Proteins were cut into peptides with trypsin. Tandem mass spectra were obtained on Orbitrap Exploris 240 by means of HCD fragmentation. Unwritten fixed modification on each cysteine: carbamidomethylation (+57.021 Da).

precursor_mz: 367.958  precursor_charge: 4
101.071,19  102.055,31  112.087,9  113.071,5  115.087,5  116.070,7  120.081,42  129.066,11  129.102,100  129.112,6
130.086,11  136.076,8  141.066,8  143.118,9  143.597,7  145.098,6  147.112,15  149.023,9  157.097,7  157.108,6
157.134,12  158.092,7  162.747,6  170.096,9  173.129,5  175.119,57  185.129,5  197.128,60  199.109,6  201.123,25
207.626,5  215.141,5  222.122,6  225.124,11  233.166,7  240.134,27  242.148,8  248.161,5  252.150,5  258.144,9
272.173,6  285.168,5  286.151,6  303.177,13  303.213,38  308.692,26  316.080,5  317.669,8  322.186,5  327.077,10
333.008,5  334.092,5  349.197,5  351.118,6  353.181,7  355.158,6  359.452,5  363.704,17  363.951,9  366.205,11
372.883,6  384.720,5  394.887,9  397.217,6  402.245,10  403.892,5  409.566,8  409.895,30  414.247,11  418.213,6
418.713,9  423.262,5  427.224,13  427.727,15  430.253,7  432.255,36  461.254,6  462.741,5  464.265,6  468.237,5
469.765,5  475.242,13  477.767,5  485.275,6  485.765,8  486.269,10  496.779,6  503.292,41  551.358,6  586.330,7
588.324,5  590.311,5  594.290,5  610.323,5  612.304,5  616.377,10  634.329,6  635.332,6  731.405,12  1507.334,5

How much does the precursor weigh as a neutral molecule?
In daltons, 1467.803, from (m/z − 1.00728) × 4.

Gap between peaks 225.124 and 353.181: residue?
The gap comes to 128.057. The residue that fits is glutamine (Q), residue mass 128.059.

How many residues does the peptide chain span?
A total of 12 residues.

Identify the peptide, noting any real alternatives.
  [-17.0265]-QLQKEKDLAEKR (very high)

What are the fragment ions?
{"y1 +R": 175.119, "y2 +K": 303.213, "y3 +E": 432.255, "y4 +A": 503.292, "y4++": 252.150, "y5 +L": 616.377, "y5++": 308.692, "y6 +D": 731.405, "y6++": 366.205, "y7++ +K": 430.253, "y9+++ +KE": 372.883, "b2 +[-17.0265]-QL": 225.124, "b3 +Q": 353.181, "b5 +KE": 610.323, "b7++ +KD": 427.224, "y1-H2O": 157.108, "y1-NH3": 158.092, "y2-NH3++": 143.597, "y3-H2O": 414.247, "y3-H2O++": 207.626, "y4-NH3": 486.269, "y8-H2O++": 485.765, "b7-NH3++": 418.713, "a2": 197.128, "parent-NH3++++": 363.704, "Imm-Q": 101.071, "Imm-E": 102.055, "Imm-R-NH3": 112.087, "Imm-R": 129.112, "parent-NH3++++ M+1": 363.951}